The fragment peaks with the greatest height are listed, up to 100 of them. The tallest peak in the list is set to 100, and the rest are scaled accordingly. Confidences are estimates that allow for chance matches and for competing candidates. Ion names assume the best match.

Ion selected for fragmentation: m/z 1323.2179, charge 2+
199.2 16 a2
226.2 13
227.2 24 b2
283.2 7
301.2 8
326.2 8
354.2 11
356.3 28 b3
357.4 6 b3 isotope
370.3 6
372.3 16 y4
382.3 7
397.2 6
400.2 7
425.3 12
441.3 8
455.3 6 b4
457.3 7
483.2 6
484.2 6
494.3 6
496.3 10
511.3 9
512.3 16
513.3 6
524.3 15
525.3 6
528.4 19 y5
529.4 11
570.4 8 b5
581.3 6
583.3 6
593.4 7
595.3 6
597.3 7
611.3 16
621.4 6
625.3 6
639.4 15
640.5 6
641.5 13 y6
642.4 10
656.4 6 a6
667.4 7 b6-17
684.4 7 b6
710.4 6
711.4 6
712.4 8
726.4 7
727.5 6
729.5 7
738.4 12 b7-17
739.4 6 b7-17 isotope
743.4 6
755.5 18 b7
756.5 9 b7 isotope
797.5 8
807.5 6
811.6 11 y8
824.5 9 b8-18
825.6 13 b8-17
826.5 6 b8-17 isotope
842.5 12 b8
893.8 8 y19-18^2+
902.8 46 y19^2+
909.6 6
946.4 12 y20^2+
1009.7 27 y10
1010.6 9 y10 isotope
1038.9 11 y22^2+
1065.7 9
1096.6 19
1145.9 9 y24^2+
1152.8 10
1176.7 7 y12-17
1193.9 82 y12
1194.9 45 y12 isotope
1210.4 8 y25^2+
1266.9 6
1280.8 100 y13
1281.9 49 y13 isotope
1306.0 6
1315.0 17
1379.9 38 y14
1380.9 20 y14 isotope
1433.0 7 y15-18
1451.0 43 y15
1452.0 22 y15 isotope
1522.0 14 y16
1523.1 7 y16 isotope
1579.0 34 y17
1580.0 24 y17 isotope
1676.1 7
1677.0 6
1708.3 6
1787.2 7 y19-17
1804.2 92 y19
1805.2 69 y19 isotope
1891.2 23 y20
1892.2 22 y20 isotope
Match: LLEVDNASPQGAAVSPSPTGILRPAGK - 99%
Error: +1.1 ppm | Backbone bonds with an ion: 18 of 26 | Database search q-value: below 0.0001 | From protein: Uncharacterized protein (TGME49_230340, S8GB40) | Precursor neutral mass: 2644.421 Da

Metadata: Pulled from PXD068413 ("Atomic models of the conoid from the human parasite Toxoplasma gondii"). The sample analysed here came from Toxoplasma gondii. Digestion: trypsin. The spectra were recorded on Orbitrap Eclipse. Fragment m/z values are accurate only to about 0.5.